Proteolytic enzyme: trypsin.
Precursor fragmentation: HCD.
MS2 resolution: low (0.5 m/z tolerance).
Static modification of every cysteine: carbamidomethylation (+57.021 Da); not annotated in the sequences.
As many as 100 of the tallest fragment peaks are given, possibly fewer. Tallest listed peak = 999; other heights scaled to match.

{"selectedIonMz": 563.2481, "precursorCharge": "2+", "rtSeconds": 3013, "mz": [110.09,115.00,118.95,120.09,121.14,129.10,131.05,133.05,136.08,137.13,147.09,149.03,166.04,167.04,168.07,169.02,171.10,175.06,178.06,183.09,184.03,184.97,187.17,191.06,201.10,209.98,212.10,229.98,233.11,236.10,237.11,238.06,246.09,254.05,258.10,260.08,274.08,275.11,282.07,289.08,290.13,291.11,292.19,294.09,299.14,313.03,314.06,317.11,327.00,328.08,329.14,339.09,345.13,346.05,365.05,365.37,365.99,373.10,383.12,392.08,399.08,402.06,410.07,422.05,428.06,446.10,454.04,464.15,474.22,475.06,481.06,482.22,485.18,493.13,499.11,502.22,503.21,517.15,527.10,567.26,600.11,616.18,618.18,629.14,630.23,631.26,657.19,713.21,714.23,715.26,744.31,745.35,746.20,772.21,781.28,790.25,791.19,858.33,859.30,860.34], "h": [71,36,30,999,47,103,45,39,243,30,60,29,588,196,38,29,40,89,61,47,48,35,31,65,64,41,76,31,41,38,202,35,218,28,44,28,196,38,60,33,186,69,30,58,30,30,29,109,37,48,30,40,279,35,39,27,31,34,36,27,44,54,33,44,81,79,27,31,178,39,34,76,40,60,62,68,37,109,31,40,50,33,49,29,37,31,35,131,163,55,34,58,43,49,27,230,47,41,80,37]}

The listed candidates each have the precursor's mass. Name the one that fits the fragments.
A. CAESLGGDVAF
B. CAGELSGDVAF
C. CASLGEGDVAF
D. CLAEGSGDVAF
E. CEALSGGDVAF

Choose D, CLAEGSGDVAF.

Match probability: 99%
Peak annotations: imm(F) 120.09, a1 133.05, y1 166.04, y2 237.11, a2 246.09, b2 274.08, a3 317.11, b3 345.13, b4 474.22, b4 iso1 475.06, b6 618.18, b7-H2O 657.19, y8 781.28, b8 790.25, b8 iso1 791.19